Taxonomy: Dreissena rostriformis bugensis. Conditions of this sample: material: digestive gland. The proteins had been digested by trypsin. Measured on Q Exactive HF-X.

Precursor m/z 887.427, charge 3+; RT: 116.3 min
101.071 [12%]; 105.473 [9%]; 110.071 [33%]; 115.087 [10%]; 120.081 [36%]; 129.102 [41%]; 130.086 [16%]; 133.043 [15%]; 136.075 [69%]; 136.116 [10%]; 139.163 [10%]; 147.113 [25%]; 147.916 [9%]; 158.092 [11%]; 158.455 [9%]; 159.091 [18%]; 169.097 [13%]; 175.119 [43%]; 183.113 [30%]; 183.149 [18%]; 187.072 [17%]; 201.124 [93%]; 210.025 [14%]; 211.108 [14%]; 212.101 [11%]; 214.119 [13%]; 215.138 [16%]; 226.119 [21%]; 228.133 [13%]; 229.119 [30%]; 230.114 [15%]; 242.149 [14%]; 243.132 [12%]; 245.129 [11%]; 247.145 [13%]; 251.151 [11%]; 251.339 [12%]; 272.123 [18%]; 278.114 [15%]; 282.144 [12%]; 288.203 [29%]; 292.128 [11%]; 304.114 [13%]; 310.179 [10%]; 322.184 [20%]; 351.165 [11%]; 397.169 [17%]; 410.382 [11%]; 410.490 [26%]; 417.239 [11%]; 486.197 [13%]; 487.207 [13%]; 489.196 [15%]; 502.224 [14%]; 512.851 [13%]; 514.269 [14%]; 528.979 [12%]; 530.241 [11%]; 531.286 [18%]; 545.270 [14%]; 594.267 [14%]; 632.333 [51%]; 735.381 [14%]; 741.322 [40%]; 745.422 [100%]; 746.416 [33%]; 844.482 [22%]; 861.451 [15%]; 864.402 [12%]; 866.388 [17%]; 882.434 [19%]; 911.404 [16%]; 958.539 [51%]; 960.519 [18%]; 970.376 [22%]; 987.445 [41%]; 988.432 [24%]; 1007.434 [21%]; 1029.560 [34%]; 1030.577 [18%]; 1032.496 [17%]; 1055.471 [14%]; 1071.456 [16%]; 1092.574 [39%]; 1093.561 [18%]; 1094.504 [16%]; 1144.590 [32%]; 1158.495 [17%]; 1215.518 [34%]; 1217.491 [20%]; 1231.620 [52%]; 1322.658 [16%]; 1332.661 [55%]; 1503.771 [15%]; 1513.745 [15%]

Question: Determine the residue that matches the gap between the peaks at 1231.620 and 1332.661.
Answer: Gap of 101.041 observed, consistent with residue mass 101.048 for threonine (T).

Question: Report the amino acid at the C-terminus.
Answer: The residue is arginine (R).

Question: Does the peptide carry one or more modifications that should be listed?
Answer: Yes, modified as follows: oxidation on M5 and carbamidomethylation on C7.

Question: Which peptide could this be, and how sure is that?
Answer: LHEDM[+15.9949]VC[+57.0215]SVAGITSDANVLTNELR (0.99)

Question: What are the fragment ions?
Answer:
- 110.07: immonium H
- 133.04: immonium C(cam)
- 158.09: y(1)-NH3+
- 175.12: y(1)+
- 228.13: internal VAG
- 242.15: internal AGI
- 251.15: b(2)+
- 288.20: y(2)+
- 304.11: internal TSD
- 417.24: y(3)+
- 514.27: y(4)-NH3+
- 531.29: y(4)+
- 632.33: y(5)+
- 741.32: b(6)+
- 745.42: y(6)+
- 844.48: y(7)+
- 958.54: y(8)+
- 970.38: b(8)-H2O+
- 1029.56: y(9)+
- 1144.59: y(10)+
- 1158.50: b(10)+
- 1215.52: b(11)+
- 1231.62: y(11)+
- 1332.66: y(12)+

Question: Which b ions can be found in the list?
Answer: b2, b6, b10 and b11.

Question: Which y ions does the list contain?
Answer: y1, y2, y3, y4, y5, y6, y7, y8, y9, y10, y11 and y12.

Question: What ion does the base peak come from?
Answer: It is y(6)+ at m/z 745.422: the last 6 residues (LTNELR), charge 1+.

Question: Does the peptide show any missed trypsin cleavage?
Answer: None.